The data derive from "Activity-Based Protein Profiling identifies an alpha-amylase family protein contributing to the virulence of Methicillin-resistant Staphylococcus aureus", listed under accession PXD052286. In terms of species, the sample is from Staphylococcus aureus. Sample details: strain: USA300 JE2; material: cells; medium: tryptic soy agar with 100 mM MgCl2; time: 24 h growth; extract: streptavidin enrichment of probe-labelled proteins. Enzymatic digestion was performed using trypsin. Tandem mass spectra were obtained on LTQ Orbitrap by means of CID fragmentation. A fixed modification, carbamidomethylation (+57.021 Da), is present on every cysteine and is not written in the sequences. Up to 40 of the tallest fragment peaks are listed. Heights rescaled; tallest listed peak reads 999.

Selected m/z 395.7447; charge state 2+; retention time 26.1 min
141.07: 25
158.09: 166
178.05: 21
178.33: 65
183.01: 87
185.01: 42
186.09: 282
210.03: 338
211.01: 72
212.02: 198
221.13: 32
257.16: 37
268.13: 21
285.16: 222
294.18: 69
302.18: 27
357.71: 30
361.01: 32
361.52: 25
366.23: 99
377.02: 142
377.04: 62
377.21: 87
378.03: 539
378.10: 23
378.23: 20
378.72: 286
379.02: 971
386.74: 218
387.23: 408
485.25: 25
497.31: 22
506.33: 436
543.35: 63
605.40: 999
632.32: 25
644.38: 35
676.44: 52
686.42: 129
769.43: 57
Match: NAVVLFK
Conf.: 0.95
Formula: C38H63N9O9; Explained intensity: 46%; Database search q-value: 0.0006; Peptide ends: one end was not made by the enzyme
Matched peaks: 294.18 y(2) +FK, 506.33 y(4) +VL, 605.40 y(5) +V, 676.44 y(6) +A, 186.09 b(2) +NA, 285.16 b(3) +V, 497.31 b(5) +VL, 644.38 b(6) +F, 268.13 b(3)-NH3, 158.09 a(2), 257.16 a(3), 386.74 p-H2O^2, 387.23 p-NH3^2